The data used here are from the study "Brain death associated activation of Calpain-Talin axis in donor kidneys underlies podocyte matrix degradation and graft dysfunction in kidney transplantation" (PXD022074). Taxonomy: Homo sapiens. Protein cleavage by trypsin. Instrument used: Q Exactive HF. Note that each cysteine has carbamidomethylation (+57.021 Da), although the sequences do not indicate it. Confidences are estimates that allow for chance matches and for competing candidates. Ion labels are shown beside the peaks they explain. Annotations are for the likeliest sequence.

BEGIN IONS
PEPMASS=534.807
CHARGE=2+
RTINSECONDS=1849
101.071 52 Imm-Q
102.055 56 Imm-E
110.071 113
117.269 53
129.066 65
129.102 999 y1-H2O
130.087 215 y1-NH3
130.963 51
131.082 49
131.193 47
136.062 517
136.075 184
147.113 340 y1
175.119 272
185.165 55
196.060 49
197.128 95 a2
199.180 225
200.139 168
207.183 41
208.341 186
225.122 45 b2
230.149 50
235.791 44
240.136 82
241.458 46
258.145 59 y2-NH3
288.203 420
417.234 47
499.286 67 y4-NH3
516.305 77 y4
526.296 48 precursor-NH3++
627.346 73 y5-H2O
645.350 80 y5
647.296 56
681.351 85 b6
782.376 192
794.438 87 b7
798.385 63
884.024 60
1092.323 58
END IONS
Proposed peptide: [-17.0265]-QLAKEQLQK
Conf.: 99%
Alternative assignments: n/a
Modifications: cyclisation to pyroglutamate on the N-terminus
Formula: C47H81N13O15
Calculated mass: 1067.5975 Da
Intensity explained: 43%
Bond coverage: 6 of 8
Precursor neutral mass: 1067.599 Da
Residues the ladder does not order: Q1-L2, A3-K4